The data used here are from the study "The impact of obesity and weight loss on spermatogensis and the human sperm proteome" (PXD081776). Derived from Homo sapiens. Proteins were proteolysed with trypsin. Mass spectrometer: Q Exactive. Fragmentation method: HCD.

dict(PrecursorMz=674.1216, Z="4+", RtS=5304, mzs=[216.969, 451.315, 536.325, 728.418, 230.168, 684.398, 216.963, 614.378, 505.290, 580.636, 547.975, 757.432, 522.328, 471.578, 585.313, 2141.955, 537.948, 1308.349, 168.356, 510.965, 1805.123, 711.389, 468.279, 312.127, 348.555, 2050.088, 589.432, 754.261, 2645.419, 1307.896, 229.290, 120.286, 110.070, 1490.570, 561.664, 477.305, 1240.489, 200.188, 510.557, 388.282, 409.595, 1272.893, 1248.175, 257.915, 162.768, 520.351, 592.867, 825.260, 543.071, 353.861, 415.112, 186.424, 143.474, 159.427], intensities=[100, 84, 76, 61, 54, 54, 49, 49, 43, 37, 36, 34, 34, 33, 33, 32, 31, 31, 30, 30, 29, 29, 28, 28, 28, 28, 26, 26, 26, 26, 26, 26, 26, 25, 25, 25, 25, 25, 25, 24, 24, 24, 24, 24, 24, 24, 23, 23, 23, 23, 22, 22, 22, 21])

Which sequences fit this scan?
[TMTpro]-S[Phospho]K[TMTpro]QHLGGSQQLLNYK[TMTpro]
Reliability: 0.99

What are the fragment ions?
451.315 y1
614.378 y2
728.418 y3
585.313 b4++
537.948 b9+++
580.636 b10+++
711.389 y3-NH3
536.325 b4-H3PO4++
592.867 b5-H3PO4++
757.432 b9-H3PO4++
110.070 imm(H)

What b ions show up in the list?
b4, b9 and b10.

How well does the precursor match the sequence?
m/z calculated: 674.1294. Resulting error: -11.5 ppm.

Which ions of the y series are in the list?
y1, y2 and y3.